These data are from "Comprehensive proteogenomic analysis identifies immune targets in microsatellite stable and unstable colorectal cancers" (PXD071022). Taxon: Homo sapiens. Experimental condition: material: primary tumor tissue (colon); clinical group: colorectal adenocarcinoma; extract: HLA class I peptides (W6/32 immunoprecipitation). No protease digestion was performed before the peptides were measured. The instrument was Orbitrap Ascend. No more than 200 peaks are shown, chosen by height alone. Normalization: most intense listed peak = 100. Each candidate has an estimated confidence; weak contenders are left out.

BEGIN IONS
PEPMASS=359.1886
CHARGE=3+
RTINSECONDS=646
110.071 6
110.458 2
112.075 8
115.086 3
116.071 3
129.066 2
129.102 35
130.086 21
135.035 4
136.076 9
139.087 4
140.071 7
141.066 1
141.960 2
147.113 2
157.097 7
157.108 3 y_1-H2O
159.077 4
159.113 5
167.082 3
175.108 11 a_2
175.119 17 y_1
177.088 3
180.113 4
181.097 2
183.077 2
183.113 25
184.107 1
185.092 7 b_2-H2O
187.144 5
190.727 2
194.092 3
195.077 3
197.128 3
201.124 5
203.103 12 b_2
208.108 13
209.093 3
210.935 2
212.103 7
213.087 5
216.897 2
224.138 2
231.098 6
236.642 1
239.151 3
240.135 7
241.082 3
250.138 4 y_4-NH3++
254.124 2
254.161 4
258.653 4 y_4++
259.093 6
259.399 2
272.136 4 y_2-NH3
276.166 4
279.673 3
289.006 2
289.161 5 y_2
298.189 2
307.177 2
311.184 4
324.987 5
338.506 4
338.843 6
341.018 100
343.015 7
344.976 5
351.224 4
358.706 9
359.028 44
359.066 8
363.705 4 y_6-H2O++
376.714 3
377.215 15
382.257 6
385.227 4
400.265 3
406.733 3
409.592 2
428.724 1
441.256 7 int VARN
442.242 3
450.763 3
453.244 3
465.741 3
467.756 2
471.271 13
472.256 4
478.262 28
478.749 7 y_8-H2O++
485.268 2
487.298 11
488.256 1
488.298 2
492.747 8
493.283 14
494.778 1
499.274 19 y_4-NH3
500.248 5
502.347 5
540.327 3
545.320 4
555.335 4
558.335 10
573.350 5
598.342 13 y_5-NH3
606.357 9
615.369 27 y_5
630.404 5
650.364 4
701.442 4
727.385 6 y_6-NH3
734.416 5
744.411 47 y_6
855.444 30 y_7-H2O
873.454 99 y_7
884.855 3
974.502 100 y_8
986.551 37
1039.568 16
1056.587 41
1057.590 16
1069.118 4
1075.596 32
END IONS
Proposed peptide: TTEEVARNR
ID confidence: very strong, 99%
Modifications: none | Theoretical neutral mass: 1074.5418 Da | Share of listed intensity explained: 34% | Bonds covered: 7 of 8 | Source protein: Nestin (NES, P48681) | Position in protein: 105-113 | Order taken from the database: A6-R7
Probably mixed in: QTIQKTTTR, charge 3, m/z 359.54; its peaks: y_2 276.166, y_3 377.215, y_4 478.262, y_5 606.357, y_6 734.416